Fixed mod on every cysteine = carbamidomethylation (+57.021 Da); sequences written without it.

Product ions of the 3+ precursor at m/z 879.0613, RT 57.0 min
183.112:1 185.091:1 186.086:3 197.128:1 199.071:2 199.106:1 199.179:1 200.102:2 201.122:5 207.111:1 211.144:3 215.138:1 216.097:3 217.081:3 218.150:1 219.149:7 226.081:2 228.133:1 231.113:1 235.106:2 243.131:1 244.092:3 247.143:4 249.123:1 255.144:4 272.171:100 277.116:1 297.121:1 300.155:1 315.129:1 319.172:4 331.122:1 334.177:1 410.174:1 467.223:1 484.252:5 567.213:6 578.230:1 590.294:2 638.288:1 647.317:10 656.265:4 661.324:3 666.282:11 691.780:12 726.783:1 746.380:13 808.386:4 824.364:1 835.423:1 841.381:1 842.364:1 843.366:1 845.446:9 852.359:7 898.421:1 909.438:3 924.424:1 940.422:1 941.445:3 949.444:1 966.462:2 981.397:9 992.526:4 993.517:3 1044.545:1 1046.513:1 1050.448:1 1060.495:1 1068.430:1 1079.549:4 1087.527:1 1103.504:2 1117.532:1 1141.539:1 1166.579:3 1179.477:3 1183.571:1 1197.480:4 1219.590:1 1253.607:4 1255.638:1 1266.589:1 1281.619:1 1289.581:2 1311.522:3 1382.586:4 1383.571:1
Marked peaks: 272.171 y(2) +PR | 484.252 y(4) +PD | 647.317 y(5) +Y | 746.380 y(6) +V | 845.446 y(7) +V | 992.526 y(8) +F | 1079.549 y(9) +S | 1166.579 y(10) +S | 1253.607 y(11) +S | 1103.504 y(19)^2 | 567.213 b(5) | 666.282 b(6) +V | 852.359 b(7) +W | 981.397 b(8) +E | 1068.430 b(9) +S | 1197.480 b(10) +E | 1311.522 b(11) +N | 656.265 b(11)^2 | 691.780 b(12)^2 +A | 255.144 y(2)-NH3 | 467.223 y(4)-NH3 | 1179.477 b(10)-H2O | 726.783 b(13)-NH3^2 | 638.288 a(6) | 824.364 a(7) | 186.086 int NA | 199.071 int ES-H2O | 200.102 int AQ | 207.111 int SF-CO | 216.097 int EN-CO | 217.081 int ES | 219.149 int FV-CO | 226.081 int EN-H2O | 235.106 int SF | 244.092 int EN | 247.143 int FV | 315.129 int DAQ | 331.122 int SEN | 334.177 int SFV
Candidates:
1. DDAQHVWESENASSSFVVYPDPR [0.99]
Chemical formula: C115H163N31O41; Monoisotopic mass: 2634.1623 Da; Matched intensity: 76%; Backbone bonds with an ion: 17 of 22; Organism: Phaeodactylum tricornutum; Order not fixed by the main ion series: D1-Q4, P20-D21, P22-R23

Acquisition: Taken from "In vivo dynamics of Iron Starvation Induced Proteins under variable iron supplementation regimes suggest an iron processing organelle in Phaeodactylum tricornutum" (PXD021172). This one is from Phaeodactylum tricornutum. Conditions of this sample: material: cells. The digestion used trypsin. What were the spectra measured on? Q Exactive Plus.